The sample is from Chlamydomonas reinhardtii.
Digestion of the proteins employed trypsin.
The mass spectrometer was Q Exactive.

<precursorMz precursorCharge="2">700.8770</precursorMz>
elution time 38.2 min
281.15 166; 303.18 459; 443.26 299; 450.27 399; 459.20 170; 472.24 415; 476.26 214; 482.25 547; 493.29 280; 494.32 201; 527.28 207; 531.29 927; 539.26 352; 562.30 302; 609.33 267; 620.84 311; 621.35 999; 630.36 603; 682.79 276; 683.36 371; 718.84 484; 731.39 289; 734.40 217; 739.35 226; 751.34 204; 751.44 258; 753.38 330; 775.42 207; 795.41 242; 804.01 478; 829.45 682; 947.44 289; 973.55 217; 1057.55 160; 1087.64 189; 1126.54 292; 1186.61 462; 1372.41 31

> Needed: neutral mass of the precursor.
A neutral mass of 1399.739 Da follows from (m/z − 1.00728) × 2.

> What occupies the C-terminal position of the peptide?
Arginine, written R.

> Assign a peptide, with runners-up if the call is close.
TLEDLQAVIDQR
Conf.: 0.98

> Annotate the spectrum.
[(303.18, "y2"), (459.20, "b4"), (531.29, "y4"), (630.36, "y5"), (753.38, "b7-H2O"), (829.45, "y7"), (1057.55, "y9"), (1186.61, "y10")]

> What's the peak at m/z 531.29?
Assignment for m/z 531.29: y4, i.e. the last 4 residues (IDQR), charge 1+.

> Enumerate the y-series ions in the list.
y2, y4, y5, y7, y9 and y10.

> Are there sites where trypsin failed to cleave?
No missed cleavages.

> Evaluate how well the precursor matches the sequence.
Calc. m/z 700.8726, error +6.2 ppm.